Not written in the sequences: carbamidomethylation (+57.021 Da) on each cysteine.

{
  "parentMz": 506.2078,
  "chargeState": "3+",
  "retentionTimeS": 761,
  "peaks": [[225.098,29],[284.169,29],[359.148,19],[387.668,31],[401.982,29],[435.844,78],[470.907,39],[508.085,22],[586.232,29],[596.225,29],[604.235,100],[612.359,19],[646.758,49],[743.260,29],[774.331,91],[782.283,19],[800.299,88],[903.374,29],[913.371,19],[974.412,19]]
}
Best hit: SHGCTAEGLCCHK (99%)
Monoisotopic mass: 1515.6017 Da | Precursor mass error: -0.1 ppm | Explained intensity: 70% | Cleavages seen: 7 of 12 | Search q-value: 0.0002 | From protein: Insulin receptor (Insr, P15208) | Location: 225-237 | Observed mass: 1515.602 Da
Ions assigned: 225.10: b2 | 284.17: y2 | 387.67: y6 2+ | 596.23: b6-H2O | 604.24: y4 | 646.76: y11 2+ | 743.26: b7 | 774.33: y6 | 782.28: b8-H2O | 800.30: b8 | 903.37: y7 | 913.37: b9 | 974.41: y8

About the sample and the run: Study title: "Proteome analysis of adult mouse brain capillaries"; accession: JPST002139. The sample was taken from Mus musculus. Experimental condition: time: adult. The protein sample was treated with trypsin for digestion. The experiment used TripleTOF 5600 as its mass spectrometer.